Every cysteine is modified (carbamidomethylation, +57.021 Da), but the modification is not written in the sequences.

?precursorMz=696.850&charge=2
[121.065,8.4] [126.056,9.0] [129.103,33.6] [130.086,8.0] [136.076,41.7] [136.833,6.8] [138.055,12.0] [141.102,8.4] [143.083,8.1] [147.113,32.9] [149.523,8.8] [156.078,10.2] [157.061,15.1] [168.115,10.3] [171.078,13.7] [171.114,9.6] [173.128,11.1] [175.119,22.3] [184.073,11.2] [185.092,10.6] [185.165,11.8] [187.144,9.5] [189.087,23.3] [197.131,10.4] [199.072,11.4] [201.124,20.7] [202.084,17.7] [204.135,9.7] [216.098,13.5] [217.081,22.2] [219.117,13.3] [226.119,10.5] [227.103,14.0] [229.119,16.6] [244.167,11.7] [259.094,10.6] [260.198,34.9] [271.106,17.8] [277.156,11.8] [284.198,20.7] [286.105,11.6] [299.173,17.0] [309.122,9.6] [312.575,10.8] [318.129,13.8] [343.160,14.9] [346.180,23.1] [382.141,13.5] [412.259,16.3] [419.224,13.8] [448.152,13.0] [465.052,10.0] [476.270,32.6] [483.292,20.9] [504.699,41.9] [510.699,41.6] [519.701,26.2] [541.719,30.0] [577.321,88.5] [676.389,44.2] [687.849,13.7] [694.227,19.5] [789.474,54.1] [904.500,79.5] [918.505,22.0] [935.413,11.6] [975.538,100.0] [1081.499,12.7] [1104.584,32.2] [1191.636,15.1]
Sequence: GGSSEADLVTTDLK
Match probability: 99%
Alternative assignments: none
Elemental formula: C57H97N15O25; Calculated monoisotopic mass: 1391.6780 Da; Backbone bonds with an ion: 10 of 13; Order not fixed by the main ion series: G1-S3, T11-D12
Explained peaks:
147.11  y1 +K
260.20  y2 +L
476.27  y4 +TD
577.32  y5 +T
676.39  y6 +V
789.47  y7 +L
904.50  y8 +D
975.54  y9 +A
1104.58  y10 +E
202.08  b3 +GGS
129.10  y1-H2O
130.09  y1-NH3
184.07  b3-H2O
271.11  b4-H2O
687.85  p-H2O 2+
318.13  internal TTD

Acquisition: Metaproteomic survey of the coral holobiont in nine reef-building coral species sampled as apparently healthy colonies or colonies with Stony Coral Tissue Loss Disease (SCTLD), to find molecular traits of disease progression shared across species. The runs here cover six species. Sample details: organism: Colpophyllia natans; material: coral nubbin (tissue with skeleton). Protein digestion was performed with trypsin. The mass spectrometer used for acquisition was Orbitrap Fusion Lumos.